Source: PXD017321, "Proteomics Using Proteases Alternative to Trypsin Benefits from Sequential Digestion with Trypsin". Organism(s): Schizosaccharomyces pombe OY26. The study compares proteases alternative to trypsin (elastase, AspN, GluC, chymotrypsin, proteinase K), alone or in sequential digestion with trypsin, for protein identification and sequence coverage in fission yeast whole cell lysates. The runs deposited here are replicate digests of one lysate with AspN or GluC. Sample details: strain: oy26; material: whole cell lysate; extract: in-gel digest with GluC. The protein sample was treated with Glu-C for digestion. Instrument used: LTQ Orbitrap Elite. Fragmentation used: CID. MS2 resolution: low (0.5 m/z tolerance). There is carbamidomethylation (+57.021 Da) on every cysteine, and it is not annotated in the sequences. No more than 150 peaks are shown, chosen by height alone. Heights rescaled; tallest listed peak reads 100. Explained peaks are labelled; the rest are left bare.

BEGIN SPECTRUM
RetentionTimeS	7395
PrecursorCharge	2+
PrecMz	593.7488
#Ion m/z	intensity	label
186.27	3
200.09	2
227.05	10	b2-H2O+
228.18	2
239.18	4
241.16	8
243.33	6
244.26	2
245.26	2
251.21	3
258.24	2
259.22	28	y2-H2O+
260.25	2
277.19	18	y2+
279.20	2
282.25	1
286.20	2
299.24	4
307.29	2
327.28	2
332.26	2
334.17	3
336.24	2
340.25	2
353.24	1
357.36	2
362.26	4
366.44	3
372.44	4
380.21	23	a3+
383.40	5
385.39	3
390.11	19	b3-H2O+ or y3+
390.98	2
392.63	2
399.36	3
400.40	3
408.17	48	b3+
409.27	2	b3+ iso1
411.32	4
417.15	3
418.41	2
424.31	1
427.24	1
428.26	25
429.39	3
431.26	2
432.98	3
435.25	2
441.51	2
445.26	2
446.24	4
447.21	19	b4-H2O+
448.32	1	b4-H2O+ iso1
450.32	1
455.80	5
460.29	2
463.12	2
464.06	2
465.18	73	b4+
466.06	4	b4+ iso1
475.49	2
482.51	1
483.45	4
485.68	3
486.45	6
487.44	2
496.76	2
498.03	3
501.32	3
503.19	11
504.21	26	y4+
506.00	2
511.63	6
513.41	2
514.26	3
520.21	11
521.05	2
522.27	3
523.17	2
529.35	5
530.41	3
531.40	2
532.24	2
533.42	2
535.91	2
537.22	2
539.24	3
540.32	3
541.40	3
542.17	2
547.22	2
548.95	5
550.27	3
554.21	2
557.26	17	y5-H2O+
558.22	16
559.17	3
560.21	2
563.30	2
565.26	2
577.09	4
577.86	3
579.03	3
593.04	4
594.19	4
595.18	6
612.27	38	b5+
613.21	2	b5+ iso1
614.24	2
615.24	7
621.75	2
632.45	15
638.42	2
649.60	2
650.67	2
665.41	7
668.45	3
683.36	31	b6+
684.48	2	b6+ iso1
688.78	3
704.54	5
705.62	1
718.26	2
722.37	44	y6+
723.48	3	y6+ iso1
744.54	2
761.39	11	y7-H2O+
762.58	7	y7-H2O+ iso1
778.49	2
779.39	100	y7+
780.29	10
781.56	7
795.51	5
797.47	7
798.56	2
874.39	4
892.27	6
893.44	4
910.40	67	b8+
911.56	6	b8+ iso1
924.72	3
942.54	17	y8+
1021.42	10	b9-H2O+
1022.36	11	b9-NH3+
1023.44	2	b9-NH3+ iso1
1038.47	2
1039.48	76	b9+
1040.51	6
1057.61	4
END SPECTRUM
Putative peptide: (ac)-SDYGFANIEE
Confidence: almost certain
PTMs: acetylation on the N-terminus | Molecular formula: C52H71N11O21 | Monoisotopic mass: 1185.4826 Da | Explained intensity: 63% | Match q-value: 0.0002 | Protein: Aspartate aminotransferase, cytoplasmic (aat2, O42652) | Location: 2-11 | Protein's organism: Schizosaccharomyces pombe | Neutral mass: 1185.483 Da | Order not shown by the fragments: S1-D2, N7-I8